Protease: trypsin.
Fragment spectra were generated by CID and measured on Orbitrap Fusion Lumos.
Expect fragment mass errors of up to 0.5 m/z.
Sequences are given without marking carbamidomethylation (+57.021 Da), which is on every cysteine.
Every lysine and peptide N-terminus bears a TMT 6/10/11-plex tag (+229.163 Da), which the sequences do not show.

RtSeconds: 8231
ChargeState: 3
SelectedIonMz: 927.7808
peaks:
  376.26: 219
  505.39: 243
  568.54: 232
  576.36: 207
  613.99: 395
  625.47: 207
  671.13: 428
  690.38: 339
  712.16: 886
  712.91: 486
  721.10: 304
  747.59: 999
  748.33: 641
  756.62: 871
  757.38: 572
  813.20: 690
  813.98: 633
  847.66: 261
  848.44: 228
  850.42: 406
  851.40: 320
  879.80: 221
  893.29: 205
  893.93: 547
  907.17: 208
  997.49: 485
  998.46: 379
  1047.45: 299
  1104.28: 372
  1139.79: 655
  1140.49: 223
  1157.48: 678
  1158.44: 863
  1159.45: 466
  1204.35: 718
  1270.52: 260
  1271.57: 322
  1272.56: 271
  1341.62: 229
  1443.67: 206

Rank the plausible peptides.
1. INMPHEDCITALCFCNAEK: high

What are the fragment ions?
{"y(1)": 376.26, "y(2)": 505.39, "y(3)": 576.36, "b(8)^2": 613.99, "y(9)^2": 671.13, "y(4)": 690.38, "b(10)^2": 721.10, "b(11)-H2O^2": 747.59, "b(11)^2": 756.62, "b(12)^2": 813.20, "y(5)": 850.42, "b(13)^2": 893.29, "y(13)-H2O^2": 907.17, "y(6)": 997.49, "y(6) 13C": 998.46, "y(7)-NH3": 1140.49, "y(7)": 1157.48, "y(8)": 1270.52, "y(9)": 1341.62}

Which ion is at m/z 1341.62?
You are looking at y(9) at m/z 1341.62, which corresponds to the last 9 residues (ALCFCNAEK), charge 1+.

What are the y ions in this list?
y1, y2, y3, y4, y5, y6, y7, y8 and y9.